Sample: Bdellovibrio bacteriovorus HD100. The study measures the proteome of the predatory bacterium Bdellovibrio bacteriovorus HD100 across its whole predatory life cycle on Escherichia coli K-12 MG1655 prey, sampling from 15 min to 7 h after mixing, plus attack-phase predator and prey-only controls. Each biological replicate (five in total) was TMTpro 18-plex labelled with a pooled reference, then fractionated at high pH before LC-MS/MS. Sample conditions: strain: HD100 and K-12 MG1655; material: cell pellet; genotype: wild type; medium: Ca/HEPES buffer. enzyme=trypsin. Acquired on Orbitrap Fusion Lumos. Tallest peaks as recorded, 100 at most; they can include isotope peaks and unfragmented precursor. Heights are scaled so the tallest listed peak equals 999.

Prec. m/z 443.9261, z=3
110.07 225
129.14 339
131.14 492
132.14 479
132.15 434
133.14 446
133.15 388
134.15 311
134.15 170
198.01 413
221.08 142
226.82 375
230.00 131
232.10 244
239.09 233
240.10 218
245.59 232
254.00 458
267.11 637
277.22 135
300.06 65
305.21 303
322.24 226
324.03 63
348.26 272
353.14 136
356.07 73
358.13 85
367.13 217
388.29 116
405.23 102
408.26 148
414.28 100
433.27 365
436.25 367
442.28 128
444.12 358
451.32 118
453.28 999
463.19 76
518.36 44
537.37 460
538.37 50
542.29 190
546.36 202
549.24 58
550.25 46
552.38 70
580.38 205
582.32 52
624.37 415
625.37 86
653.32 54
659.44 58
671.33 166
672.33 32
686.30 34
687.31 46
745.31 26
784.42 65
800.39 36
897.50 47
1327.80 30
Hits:
* [TMTpro]-QLIEHMVR (99%)
Modifications: a TMTpro tag on the N-terminus
Chemical formula: C52[13C]7H101N15[15N]2O15S
Precursor mass error: +0.4 ppm
Matched intensity: 37%
Bonds covered: 5 of 7
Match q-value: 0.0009
Precursor neutral mass: 1328.756 Da
Order not fixed by the main ion series: M6-R8
Fragment ions:
mz,ion
110.07,Imm-H
129.14,reporter ion
131.14,reporter ion
132.14,reporter ion
132.15,reporter ion
133.14,reporter ion
133.15,reporter ion
134.15,reporter ion
134.15,reporter ion
305.21,whole tag
405.23,y_3
433.27,b_1
518.36,a_2
542.29,y_4
546.36,b_2
653.32,y_5-H2O
659.44,b_3
671.33,y_5
672.33,y_5 isotope
784.42,y_6
897.50,y_7